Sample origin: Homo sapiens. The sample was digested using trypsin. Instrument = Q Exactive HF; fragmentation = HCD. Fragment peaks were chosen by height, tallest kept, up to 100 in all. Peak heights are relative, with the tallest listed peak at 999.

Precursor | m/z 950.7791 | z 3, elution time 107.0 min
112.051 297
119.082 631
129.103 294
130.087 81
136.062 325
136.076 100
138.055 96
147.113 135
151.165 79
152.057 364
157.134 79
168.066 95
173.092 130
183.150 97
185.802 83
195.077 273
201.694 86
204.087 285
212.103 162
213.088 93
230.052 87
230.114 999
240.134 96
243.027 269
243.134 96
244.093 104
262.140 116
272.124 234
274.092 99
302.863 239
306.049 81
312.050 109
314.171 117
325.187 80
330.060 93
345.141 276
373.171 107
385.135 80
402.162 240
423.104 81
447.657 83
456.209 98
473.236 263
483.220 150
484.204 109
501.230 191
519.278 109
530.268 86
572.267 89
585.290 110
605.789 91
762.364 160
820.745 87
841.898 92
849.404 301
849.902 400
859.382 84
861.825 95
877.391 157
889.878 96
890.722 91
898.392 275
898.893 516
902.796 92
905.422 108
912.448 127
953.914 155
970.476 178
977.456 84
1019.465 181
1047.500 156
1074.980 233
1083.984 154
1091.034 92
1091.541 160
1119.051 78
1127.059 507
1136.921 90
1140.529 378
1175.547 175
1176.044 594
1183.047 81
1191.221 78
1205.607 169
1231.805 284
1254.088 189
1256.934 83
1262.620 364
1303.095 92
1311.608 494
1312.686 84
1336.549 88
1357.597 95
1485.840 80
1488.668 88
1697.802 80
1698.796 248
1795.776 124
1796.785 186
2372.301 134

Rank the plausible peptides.
- TQDGVALEIQPLNS[+79.9663]QEGIDNEEKDK [90%]

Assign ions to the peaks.
230.114 b(2) | 898.893 y(15)++ isotope | 849.902 y(15)-H3PO4++ isotope | 849.404 y(15)-H3PO4++ | 129.103 y(1)-H2O | 345.141 b(3) | 898.392 y(15)++ | 473.236 a(5) | 402.162 b(4) | 272.124 int DGV | 1074.980 y(18)-NH3++ | 501.230 b(5) | 1796.785 y(15) isotope | 1175.547 y(20)++ | 212.103 b(2)-H2O | 762.364 y(6) | 1091.541 y(19)-H3PO4++ isotope | 877.391 y(7) | 1047.500 y(9) | 953.914 y(16)-NH3++ | 483.220 b(5)-H2O | 147.113 y(1) | 1795.776 y(15) | 314.171 int ALE | 262.140 y(2) | 519.278 y(4) | 484.204 b(5)-NH3 | 373.171 y(6)-NH3++ | 889.878 y(15)-NH3++ | 213.088 b(2)-NH3 | 1091.034 y(19)-H3PO4++ | 572.267 b(6) | 859.382 y(7)-H2O | 130.087 y(1)-NH3 | 1697.802 y(15)-H3PO4 | 325.187 int PLN | 385.135 b(4)-NH3